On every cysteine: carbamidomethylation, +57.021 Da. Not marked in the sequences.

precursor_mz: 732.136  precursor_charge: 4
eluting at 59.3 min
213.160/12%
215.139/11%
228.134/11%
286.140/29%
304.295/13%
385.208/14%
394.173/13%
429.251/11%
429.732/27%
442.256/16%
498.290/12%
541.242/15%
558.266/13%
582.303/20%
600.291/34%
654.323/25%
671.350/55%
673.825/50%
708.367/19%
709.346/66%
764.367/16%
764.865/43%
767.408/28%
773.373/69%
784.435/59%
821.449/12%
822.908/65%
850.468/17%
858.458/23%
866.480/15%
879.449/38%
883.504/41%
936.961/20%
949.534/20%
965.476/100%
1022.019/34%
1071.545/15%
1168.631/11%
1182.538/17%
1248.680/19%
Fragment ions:
  858.458 y7
  429.732 y7++
  600.291 y10++ +PED
  673.825 y11++ +F
  709.346 y12++ +A
  773.373 y13++ +Q
  822.908 y14++ +V
  879.449 y15++ +L
  936.961 y16++ +D
  965.476 y17++ +G
  1022.019 y18++ +L
  1071.545 y19++ +V
  558.266 b5
  671.350 b6 +I
  784.435 b7 +I
  883.504 b8 +V
  1168.631 b11 +LGD
  1182.538 y10-NH3
  764.367 y13-H2O++
  764.865 y13-NH3++
  394.173 b4-NH3
  541.242 b5-NH3
  654.323 b6-NH3
  767.408 b7-NH3
  866.480 b8-NH3
  213.160 IV internal
  228.134 VQ internal
  286.140 LGD internal
  385.208 VLGD internal
  429.251 PAFI internal
Rank 1: QNPAFIIVLGDLVQAFPEDEGNRLNR [99%]
Calculated mass: 2924.5145 Da
Intensity explained: 86%
Bond coverage: 13 of 25
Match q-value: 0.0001
Protein: Ser/Thr phosphatase family protein (TGGT1_222840, S7UL09)
Protein's organism: Toxoplasma gondii

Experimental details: The sample derives from Toxoplasma gondii GT1. The sample: material: tachyzoites. Proteolytic enzyme: trypsin. The data come from Q Exactive.